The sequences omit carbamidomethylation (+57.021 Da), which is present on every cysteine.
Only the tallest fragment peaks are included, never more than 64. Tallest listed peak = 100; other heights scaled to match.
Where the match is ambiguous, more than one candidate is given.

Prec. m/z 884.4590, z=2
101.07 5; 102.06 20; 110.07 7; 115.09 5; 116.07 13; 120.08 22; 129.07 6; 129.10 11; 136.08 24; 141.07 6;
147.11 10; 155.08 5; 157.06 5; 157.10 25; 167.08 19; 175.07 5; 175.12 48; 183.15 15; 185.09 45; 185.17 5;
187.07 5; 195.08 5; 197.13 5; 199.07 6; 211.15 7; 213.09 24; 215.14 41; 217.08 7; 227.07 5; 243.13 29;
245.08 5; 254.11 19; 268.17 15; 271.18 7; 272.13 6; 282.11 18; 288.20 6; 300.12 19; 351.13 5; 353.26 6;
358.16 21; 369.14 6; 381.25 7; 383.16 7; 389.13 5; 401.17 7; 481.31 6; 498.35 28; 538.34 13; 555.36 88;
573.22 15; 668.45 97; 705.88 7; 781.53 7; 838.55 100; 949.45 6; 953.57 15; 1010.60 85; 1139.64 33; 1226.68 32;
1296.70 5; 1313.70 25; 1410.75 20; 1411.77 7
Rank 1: LEDPSSEGDGILGPIIR
Estimated confidence: 99%
PTMs: none | Molecular formula: C76H126N20O28 | Calculated monoisotopic mass: 1766.9050 Da | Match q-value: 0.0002 | Precursor neutral mass: 1766.903 Da | Stretches of unproven order: L1-E2, P14-I15
Fragment matches:
- y1, 175.12
- y2, 288.20
- y4, 498.35
- y5, 555.36
- y6, 668.45
- y7, 781.53
- y8, 838.55
- y9, 953.57
- y10, 1010.60
- y11, 1139.64
- y12, 1226.68
- y13, 1313.70
- y14, 1410.75
- y14^2, 705.88
- b2, 243.13
- b3, 358.16
- y2-NH3, 271.18
- y4-NH3, 481.31
- y5-NH3, 538.34
- a2, 215.14
- GP internal, 155.08
- SS-H2O internal, 157.06
- PS-CO internal, 157.10
- PS-H2O internal, 167.08
- SS internal, 175.07
- PI-CO internal, 183.15
- PS internal, 185.09
- EG internal, 187.07
- SE-H2O internal, 199.07
- PI internal, 211.15
- DP internal, 213.09
- SE internal, 217.08
- ED-H2O internal, 227.07
- ED internal, 245.08
- PSS-H2O internal, 254.11
- LGP internal, 268.17
- PSS internal, 272.13
- DPS-H2O internal, 282.11
- DPS internal, 300.12
- ILGP internal, 381.25
- SEGD internal, 389.13
- PSSE internal, 401.17
- PSSEGD internal, 573.22
- imm. E, 102.06

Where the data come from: Protein cleavage by trypsin. Instrument: Q Exactive, HCD.